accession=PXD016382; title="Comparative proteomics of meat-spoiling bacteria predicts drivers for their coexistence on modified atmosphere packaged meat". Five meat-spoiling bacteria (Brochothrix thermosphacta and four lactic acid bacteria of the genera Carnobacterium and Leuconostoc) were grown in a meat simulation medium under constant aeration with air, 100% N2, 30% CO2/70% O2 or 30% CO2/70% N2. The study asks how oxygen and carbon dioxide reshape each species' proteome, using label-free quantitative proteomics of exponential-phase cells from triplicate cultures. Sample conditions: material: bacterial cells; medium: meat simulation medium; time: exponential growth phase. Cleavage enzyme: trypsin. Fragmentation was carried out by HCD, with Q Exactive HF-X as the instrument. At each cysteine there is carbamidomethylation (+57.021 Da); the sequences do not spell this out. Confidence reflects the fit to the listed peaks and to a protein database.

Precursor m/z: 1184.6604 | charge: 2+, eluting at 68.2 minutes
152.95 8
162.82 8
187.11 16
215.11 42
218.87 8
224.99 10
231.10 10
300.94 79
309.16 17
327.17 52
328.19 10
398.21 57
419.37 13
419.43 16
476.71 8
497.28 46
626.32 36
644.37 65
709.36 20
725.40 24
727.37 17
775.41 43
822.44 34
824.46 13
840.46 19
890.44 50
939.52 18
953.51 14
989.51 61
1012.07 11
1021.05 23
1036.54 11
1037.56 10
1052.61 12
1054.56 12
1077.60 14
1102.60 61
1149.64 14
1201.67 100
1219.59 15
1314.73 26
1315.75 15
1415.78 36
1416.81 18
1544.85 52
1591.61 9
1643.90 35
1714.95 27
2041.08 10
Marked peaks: 187.11 a2+; 215.11 b2+; 231.10 internal ET; 309.16 internal PTQ-H2O; 327.17 internal PTQ; 328.19 b3+; 398.21 internal PTQA; 497.28 internal PTQAV; 626.32 internal PTQAVE; 644.37 y6+; 725.40 b7+; 775.41 y7+; 824.46 b8+; 890.44 y8+; 953.51 b9+; 989.51 y9+; 1012.07 y19-H2O++; 1021.05 y19++; 1036.54 b10-H2O+; 1054.56 b10+; 1077.60 y20++; 1102.60 y10+; 1149.64 b11-H2O+; 1201.67 y11+; 1314.73 y12+; 1415.78 y13+; 1544.85 y14+; 1643.90 y15+; 1714.95 y16+; 2041.08 y19+
Candidate peptides:
1) DVLPTQAVETIVIVDMPTDALK - very strong, 99%
Modified residues: none
Formula: C105H178N24O35S
Calculated monoisotopic mass: 2367.2607 Da
Mass error: +19.2 ppm
Matched intensity: 75%
Bond coverage: 13 of 21
Species: Brochothrix thermosphacta
Measured neutral mass: 2367.306 Da